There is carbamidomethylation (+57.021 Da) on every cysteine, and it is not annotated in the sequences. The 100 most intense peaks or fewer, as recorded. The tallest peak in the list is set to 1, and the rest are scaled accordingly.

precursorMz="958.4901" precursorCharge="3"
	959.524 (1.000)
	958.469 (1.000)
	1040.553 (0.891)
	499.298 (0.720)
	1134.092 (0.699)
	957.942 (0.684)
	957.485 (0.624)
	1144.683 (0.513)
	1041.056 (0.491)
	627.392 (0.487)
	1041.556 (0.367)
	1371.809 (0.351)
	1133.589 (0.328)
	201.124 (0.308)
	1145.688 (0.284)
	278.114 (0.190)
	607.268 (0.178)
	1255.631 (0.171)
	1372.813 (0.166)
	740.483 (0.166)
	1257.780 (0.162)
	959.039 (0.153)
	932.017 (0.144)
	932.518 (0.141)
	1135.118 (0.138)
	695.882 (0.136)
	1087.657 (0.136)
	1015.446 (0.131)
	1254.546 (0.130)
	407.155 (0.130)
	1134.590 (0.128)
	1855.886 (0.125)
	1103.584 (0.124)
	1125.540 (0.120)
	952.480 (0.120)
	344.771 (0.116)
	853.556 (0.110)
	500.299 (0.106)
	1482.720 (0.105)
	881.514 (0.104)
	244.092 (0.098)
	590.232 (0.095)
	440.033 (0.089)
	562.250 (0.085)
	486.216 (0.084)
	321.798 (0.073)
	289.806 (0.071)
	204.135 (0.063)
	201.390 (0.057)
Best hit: SLYNEWGCTNYINLGSFLIKPVQR selected as M+1 (90%)
Modifications: only the fixed ones
Formula: C131H198N34O37S
Matched intensity: 58%
Cleavages seen: 13 of 23
Protein: Dynamin-binding protein (DNMBP, Q6XZF7)
Protein positions: 902-925
Species: Homo sapiens
Identified fragments: 201.124: b(2); 244.092: int NE; 278.114: int YN; 407.155: int YNE; 499.298: y(4); 500.299: y(4) M+1; 607.268: b(5); 627.392: y(5); 740.483: y(6); 853.556: y(7); 881.514: y(15)^2; 932.017: y(16)^2; 932.518: y(16)^2 M+1; 952.480: p-NH3^3; 1040.553: y(18)^2; 1041.056: y(18)^2 M+1; 1041.556: y(18)^2 M+2; 1087.657: y(9); 1133.589: y(19)^2; 1134.092: y(19)^2 M+1; 1134.590: y(19)^2 M+2; 1144.683: y(10); 1145.688: y(10) M+1; 1257.780: y(11); 1371.809: y(12); 1372.813: y(12) M+1

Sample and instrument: The sample material stems from Homo sapiens. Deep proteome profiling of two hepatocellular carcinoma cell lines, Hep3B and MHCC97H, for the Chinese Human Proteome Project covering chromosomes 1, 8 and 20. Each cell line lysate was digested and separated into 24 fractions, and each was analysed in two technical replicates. Fragmentation technique: HCD.